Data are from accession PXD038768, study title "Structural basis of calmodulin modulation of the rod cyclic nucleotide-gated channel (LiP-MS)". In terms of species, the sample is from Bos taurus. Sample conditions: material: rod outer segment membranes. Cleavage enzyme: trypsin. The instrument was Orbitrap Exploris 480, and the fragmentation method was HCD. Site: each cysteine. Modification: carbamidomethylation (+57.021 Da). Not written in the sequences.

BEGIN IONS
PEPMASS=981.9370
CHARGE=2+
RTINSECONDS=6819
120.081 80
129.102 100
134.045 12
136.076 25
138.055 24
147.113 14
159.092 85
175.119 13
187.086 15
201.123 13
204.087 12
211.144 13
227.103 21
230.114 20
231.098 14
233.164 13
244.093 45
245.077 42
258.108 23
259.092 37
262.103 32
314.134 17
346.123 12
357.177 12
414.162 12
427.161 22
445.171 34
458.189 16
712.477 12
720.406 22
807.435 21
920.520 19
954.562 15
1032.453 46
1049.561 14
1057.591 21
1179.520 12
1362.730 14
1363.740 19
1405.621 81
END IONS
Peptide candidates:
1) EEWLPEFPCGNSSPWK, probability 0.90
Mods: only the fixed ones; Molecular formula: C90H123N21O27S; Precursor mass error: -1.2 ppm; Matched intensity: 49%; Cleavages seen: 6 of 15; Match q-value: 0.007; From protein: Retinal-specific phospholipid-transporting ATPase ABCA4 (ABCA4, F1MWM0); Neutral mass: 1961.859 Da
Ions assigned:
120.081,imm. F
129.102,y1-H2O
147.113,y1
159.092,imm. W
231.098,a2
259.092,b2
427.161,b3-H2O
445.171,b3
1032.453,y9
1179.520,y10
1405.621,y12